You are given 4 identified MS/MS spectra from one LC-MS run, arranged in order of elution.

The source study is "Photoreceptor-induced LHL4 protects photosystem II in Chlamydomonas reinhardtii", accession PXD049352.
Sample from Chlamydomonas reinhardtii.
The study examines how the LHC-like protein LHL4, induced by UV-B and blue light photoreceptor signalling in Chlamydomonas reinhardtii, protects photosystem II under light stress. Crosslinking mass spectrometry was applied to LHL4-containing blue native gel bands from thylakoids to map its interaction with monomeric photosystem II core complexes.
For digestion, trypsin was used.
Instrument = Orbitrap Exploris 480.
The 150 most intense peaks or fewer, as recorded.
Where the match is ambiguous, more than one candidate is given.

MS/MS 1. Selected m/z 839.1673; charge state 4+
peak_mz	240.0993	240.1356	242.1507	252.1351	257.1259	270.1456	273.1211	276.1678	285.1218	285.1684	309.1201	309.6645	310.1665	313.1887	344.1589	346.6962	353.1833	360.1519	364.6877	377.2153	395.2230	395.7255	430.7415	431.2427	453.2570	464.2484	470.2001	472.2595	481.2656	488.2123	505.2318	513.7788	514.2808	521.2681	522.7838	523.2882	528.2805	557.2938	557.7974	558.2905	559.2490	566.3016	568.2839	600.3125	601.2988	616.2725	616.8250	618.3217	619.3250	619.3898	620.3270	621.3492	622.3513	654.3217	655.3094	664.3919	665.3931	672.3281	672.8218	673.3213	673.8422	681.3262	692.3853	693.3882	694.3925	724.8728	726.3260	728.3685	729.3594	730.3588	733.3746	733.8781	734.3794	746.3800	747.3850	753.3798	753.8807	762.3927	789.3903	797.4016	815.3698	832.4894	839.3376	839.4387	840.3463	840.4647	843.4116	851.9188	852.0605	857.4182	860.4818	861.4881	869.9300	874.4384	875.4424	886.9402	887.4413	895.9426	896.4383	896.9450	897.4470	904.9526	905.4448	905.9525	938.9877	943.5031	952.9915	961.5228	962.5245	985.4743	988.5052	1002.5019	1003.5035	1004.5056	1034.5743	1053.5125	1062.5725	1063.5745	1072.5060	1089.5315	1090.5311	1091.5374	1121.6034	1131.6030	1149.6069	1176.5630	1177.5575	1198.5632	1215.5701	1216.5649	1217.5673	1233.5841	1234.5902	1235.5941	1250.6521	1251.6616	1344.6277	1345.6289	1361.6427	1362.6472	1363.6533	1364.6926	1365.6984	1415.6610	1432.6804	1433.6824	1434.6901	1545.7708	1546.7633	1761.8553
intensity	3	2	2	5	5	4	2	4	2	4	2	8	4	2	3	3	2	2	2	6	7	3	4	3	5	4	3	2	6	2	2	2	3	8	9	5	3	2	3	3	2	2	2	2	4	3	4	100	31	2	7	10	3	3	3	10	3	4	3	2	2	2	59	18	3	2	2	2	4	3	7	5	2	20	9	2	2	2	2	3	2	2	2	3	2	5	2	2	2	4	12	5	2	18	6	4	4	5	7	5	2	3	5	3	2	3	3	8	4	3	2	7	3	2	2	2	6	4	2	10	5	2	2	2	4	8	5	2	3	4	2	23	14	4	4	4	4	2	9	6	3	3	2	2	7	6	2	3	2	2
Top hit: AGRPAPAAPATTSTNTGASGALAQGSSQQQPGSTTR [confident]
Matched peaks: internal APA = 240.1356, internal GAL = 242.1507, y5-H2O^2+ = 252.1351, internal QQ = 257.1259, internal PAT = 270.1456, internal NTG = 273.1211, y2 = 276.1678, b3 = 285.1684, y6^2+ = 309.6645, y6^2+ M+1 = 310.1665, internal LAQ = 313.1887, internal SQQ = 344.1589, b8^2+ = 346.6962, internal QGSS = 360.1519, y7-H2O^2+ = 364.6877, y3 = 377.2153, b9^2+ = 395.2230, b9^2+ M+1 = 395.7255, b10^2+ = 430.7415, b10^2+ M+1 = 431.2427, b5 = 453.2570, y4 = 464.2484, b11-H2O^2+ = 472.2595, b11^2+ = 481.2656, y5 = 521.2681, b12-H2O^2+ = 522.7838, b12-H2O^2+ M+1 = 523.2882, b13-H2O^2+ = 566.3016, y6-H2O = 600.3125, y6-NH3 = 601.2988, b14-H2O^2+ = 616.8250, y6 = 618.3217, y6 M+1 = 619.3250, y6 M+2 = 620.3270, b7 = 621.3492, b7 M+1 = 622.3513, a8 = 664.3919, a8 M+1 = 665.3931, b15-H2O^2+ = 673.8422, y13^2+ = 681.3262, b8 = 692.3853, b8 M+1 = 693.3882, b8 M+2 = 694.3925, y7-H2O = 728.3685, y7-NH3 = 729.3594, y7-NH3 M+1 = 730.3588, b16^2+ = 733.3746, b16^2+ M+1 = 733.8781, b16^2+ M+2 = 734.3794, y7 = 746.3800, y7 M+1 = 747.3850, b17-NH3^2+ = 753.3798, b17-NH3^2+ M+1 = 753.8807, b18^2+ = 797.4016, y8-NH3 = 857.4182, b10 = 860.4818, b10 M+1 = 861.4881, y8 = 874.4384, y8 M+1 = 875.4424, b21-H2O^2+ = 895.9426, b21-NH3^2+ = 896.4383, b21-NH3^2+ M+1 = 896.9450, b21-NH3^2+ M+2 = 897.4470, b21^2+ = 904.9526, b11 = 961.5228, b11 M+1 = 962.5245, y9-NH3 = 985.4743, b23-NH3^2+ = 988.5052, y9 = 1002.5019, y9 M+1 = 1003.5035, y9 M+2 = 1004.5056, a12 = 1034.5743, b12 = 1062.5725, b12 M+1 = 1063.5745, y10-NH3 = 1072.5060, y10 = 1089.5315, y10 M+1 = 1090.5311, y10 M+2 = 1091.5374, a13 = 1121.6034, b13-H2O = 1131.6030, b13 = 1149.6069, y11 = 1176.5630, y11 M+1 = 1177.5575, y12-H2O = 1215.5701, y12-NH3 = 1216.5649, y12-NH3 M+1 = 1217.5673, y12 = 1233.5841, y12 M+1 = 1234.5902, y12 M+2 = 1235.5941, b14 = 1250.6521, b14 M+1 = 1251.6616, y13-NH3 = 1344.6277, y13-NH3 M+1 = 1345.6289, y13 = 1361.6427, y13 M+1 = 1362.6472, y13 M+2 = 1363.6533, b15 = 1364.6926, b15 M+1 = 1365.6984, y14-NH3 = 1415.6610, y14 = 1432.6804, y14 M+1 = 1433.6824, y14 M+2 = 1434.6901, y15 = 1545.7708, y15 M+1 = 1546.7633

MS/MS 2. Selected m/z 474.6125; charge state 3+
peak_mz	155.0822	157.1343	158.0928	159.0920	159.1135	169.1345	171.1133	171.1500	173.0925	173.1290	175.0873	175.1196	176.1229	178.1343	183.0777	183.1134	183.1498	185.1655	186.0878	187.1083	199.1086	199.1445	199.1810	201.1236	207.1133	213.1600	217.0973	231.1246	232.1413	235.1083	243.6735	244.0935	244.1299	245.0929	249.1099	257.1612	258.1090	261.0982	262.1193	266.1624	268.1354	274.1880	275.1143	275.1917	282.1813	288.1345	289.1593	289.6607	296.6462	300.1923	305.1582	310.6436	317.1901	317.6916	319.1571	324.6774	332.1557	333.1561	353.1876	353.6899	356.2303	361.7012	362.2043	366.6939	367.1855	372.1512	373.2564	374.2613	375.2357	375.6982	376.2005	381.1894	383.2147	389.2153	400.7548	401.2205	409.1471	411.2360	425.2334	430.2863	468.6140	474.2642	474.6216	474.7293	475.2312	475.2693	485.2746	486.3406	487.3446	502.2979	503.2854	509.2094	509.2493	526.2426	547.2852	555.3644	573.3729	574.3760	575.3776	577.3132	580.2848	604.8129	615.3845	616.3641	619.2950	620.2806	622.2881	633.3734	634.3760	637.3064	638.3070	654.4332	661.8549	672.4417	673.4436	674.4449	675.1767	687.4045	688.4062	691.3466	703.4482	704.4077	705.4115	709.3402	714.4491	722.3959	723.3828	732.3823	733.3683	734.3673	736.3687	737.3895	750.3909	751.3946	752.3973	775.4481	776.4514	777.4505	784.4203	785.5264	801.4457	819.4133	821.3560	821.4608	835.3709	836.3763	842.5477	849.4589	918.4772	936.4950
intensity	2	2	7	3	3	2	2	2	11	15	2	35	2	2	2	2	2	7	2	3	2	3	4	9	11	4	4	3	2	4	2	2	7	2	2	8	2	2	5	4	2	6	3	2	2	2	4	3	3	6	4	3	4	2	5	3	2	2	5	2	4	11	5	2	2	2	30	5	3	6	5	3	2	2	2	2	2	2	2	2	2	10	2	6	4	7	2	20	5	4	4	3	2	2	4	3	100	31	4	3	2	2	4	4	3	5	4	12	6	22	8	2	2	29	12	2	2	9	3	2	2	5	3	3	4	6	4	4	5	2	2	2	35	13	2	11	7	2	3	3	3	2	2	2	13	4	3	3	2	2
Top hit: KHDQAGLVSIVVR [confident]
Matched peaks: y1-NH3 = 158.0928, internal VS-CO = 159.1135, internal GL = 171.1133, internal VV-CO = 171.1500, internal SI-CO = 173.1290, y1 = 175.1196, y1 M+1 = 176.1229, internal SI-H2O = 183.1134, internal LV-CO = 185.1655, internal VS = 187.1083, internal VV = 199.1445, internal SI = 201.1236, internal LV = 213.1600, y4^2+ = 243.6735, internal DQ = 244.0935, y2-NH3 = 257.1612, b2 = 266.1624, y2 = 274.1880, y2 M+1 = 275.1917, internal LVS-H2O = 282.1813, internal LVS = 300.1923, b6-NH3^2+ = 310.6436, b6^2+ = 319.1571, y3-NH3 = 356.2303, b7-H2O^2+ = 366.6939, b7-NH3^2+ = 367.1855, internal DQAG = 372.1512, y3 = 373.2564, y3 M+1 = 374.2613, b7^2+ = 375.6982, b7^2+ M+1 = 376.2005, b3 = 381.1894, b8^2+ = 425.2334, precursor-H2O^3+ = 468.6140, y4 = 486.3406, y4 M+1 = 487.3446, b4 = 509.2493, y5-H2O = 555.3644, y5 = 573.3729, y5 M+1 = 574.3760, y5 M+2 = 575.3776, b5 = 580.2848, b6-H2O = 619.2950, b6-NH3 = 620.2806, b6 = 637.3064, b6 M+1 = 638.3070, y6-H2O = 654.4332, y6 = 672.4417, y6 M+1 = 673.4436, y6 M+2 = 674.4449, a7 = 722.3959, b7-H2O = 732.3823, b7-NH3 = 733.3683, b7-NH3 M+1 = 734.3673, b7 = 750.3909, b7 M+1 = 751.3946, b7 M+2 = 752.3973, y7 = 785.5264, a8 = 821.4608, y8 = 842.5477, b8 = 849.4589, b9-H2O = 918.4772, b9 = 936.4950

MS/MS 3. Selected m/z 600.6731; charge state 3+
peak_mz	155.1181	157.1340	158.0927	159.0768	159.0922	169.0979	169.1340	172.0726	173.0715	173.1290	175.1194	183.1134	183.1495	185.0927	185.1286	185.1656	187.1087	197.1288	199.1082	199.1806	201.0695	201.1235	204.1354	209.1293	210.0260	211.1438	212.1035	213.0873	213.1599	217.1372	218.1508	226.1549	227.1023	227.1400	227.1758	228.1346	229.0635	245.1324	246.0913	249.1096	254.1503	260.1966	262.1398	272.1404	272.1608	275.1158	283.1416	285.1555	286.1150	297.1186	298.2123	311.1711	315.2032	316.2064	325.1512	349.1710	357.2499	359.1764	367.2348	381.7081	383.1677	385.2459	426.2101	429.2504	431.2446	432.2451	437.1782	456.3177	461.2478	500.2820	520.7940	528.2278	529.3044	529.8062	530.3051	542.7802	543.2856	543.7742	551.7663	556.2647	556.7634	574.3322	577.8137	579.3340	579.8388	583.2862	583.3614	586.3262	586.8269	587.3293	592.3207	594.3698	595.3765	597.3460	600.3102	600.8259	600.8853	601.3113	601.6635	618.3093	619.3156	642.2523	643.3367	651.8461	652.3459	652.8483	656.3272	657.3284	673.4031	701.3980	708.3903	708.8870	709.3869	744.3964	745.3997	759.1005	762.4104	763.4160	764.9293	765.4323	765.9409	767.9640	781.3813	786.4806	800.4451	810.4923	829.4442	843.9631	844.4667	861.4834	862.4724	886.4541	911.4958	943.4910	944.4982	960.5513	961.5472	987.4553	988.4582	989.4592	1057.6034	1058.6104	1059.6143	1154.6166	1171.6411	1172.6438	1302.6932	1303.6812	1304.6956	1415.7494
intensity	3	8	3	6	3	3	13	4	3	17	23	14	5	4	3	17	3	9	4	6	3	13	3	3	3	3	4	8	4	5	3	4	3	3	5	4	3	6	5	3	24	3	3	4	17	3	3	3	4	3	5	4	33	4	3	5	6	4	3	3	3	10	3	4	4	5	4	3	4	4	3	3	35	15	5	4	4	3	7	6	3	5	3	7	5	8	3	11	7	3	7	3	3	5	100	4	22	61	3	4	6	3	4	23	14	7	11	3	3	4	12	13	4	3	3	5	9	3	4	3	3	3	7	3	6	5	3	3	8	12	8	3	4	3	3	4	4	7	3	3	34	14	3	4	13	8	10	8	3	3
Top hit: LSALIMNPVVESDKKR [confident]
Matched peaks: internal AL-CO = 157.1340, y1-NH3 = 158.0927, internal SA = 159.0768, internal PV-CO = 169.1340, a2 = 173.1290, y1 = 175.1194, b2-H2O = 183.1134, internal AL = 185.1286, internal PV = 197.1288, internal LI-CO = 199.1806, b2 = 201.1235, internal NP = 212.1035, internal IM-CO = 217.1372, internal LI = 227.1758, internal IM = 245.1324, internal MN = 246.0913, b3-H2O = 254.1503, b3 = 272.1608, internal ALI = 298.2123, internal NPV = 311.1711, a4 = 357.2499, internal IMN = 359.1764, b4-H2O = 367.2348, y6^2+ = 381.7081, b4 = 385.2459, internal ALIM = 429.2504, y7^2+ = 431.2446, y9-NH3^2+ = 520.7940, y9^2+ = 529.3044, y9^2+ M+1 = 529.8062, y9^2+ M+2 = 530.3051, y10-NH3^2+ = 577.8137, y10^2+ = 586.3262, y10^2+ M+1 = 586.8269, y10^2+ M+2 = 587.3293, y11-NH3^2+ = 643.3367, y11^2+ = 651.8461, y11^2+ M+1 = 652.3459, y11^2+ M+2 = 652.8483, y12^2+ = 708.3903, y12^2+ M+1 = 708.8870, y12^2+ M+2 = 709.3869, y6-H2O = 744.3964, y6 = 762.4104, y6 M+1 = 763.4160, y13^2+ = 764.9293, y13^2+ M+1 = 765.4323, y13^2+ M+2 = 765.9409, y14^2+ = 800.4451, y15^2+ = 843.9631, y7 = 861.4834, y8 = 960.5513, y8 M+1 = 961.5472, y9 = 1057.6034, y9 M+1 = 1058.6104, y9 M+2 = 1059.6143, y10-NH3 = 1154.6166, y10 = 1171.6411, y10 M+1 = 1172.6438, y11 = 1302.6932

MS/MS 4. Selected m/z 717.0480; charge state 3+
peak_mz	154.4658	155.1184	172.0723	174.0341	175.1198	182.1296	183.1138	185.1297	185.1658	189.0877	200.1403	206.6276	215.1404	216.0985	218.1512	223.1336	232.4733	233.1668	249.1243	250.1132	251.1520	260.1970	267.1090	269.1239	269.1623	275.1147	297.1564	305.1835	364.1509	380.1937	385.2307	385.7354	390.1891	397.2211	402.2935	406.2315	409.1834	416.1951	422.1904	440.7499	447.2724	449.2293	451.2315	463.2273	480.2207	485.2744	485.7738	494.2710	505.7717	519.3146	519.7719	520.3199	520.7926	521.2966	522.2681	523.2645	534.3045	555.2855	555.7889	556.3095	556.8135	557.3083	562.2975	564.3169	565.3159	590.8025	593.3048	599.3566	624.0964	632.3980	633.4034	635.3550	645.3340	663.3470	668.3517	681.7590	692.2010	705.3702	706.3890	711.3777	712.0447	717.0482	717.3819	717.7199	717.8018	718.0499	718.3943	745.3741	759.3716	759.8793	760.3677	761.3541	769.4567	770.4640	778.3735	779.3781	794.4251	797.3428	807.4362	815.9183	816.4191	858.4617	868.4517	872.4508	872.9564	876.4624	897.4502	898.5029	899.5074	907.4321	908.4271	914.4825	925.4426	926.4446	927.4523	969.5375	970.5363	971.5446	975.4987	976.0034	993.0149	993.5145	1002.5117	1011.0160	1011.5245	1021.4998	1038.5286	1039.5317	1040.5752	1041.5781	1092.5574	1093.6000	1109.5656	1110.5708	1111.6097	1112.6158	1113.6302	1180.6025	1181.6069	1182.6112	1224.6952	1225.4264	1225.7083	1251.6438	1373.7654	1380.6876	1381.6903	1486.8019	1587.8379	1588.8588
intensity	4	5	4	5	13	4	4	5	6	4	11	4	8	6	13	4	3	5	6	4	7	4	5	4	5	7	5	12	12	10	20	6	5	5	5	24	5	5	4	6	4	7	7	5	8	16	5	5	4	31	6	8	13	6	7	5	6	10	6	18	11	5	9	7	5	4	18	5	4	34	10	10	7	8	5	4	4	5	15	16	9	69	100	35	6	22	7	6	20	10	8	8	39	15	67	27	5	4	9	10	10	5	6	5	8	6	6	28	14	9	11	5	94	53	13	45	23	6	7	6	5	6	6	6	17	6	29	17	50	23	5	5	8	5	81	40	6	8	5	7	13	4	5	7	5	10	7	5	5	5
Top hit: KANTFTDFIAAAEHLITSAK [confident]
Matched peaks: b2-H2O = 182.1296, b2-NH3 = 183.1138, internal IA = 185.1297, internal TS = 189.0877, b2 = 200.1403, internal IT = 215.1404, internal NT = 216.0985, y2 = 218.1512, internal TF = 249.1243, y5-H2O^2+ = 251.1520, internal EH = 267.1090, b3-NH3 = 297.1564, y3 = 305.1835, internal FTD = 364.1509, internal EHL = 380.1937, y7^2+ = 385.2307, y7^2+ M+1 = 385.7354, b4-H2O = 397.2211, y4 = 406.2315, internal AAEH = 409.1834, y8-H2O^2+ = 440.7499, internal AEHL = 451.2315, b8^2+ = 463.2273, y9^2+ = 485.2744, y9^2+ M+1 = 485.7738, y5 = 519.3146, b9^2+ = 519.7719, y5 M+1 = 520.3199, y10^2+ = 520.7926, y10^2+ M+1 = 521.2966, a5 = 534.3045, b10^2+ = 555.2855, b10^2+ M+1 = 555.7889, y11^2+ = 556.3095, y11^2+ M+1 = 556.8135, b5 = 562.2975, b11^2+ = 590.8025, y6 = 632.3980, y6 M+1 = 633.4034, a6 = 635.3550, b6-H2O = 645.3340, b6 = 663.3470, precursor-NH3^3+ = 711.3777, precursor^3+ = 717.0482, precursor^3+ M+1 = 717.3819, precursor^3+ M+2 = 717.7199, precursor^3+ M+3 = 718.0499, b14^2+ = 759.3716, b14^2+ M+1 = 759.8793, b7-NH3 = 761.3541, y7 = 769.4567, y7 M+1 = 770.4640, b7 = 778.3735, b7 M+1 = 779.3781, y15^2+ = 794.4251, b15^2+ = 815.9183, b15^2+ M+1 = 816.4191, b16^2+ = 872.4508, b16^2+ M+1 = 872.9564, a8 = 897.4502, y8 = 898.5029, y8 M+1 = 899.5074, b8-H2O = 907.4321, b8-NH3 = 908.4271, b17-NH3^2+ = 914.4825, b8 = 925.4426, b8 M+1 = 926.4446, b8 M+2 = 927.4523, y9 = 969.5375, y9 M+1 = 970.5363, y9 M+2 = 971.5446, y18^2+ = 975.4987, y18^2+ M+1 = 976.0034, b19-H2O^2+ = 993.0149, b19-H2O^2+ M+1 = 993.5145, y19-NH3^2+ = 1002.5117, y19^2+ = 1011.0160, b9-NH3 = 1021.4998, b9 = 1038.5286, b9 M+1 = 1039.5317, y10 = 1040.5752, y10 M+1 = 1041.5781, y11-H2O = 1093.6000, b10 = 1109.5656, b10 M+1 = 1110.5708, y11 = 1111.6097, y11 M+1 = 1112.6158, b11 = 1180.6025, b11 M+1 = 1181.6069, b11 M+2 = 1182.6112, y12 = 1224.6952, y12 M+1 = 1225.7083, b12 = 1251.6438, b13 = 1380.6876, b13 M+1 = 1381.6903, y14 = 1486.8019, y15 = 1587.8379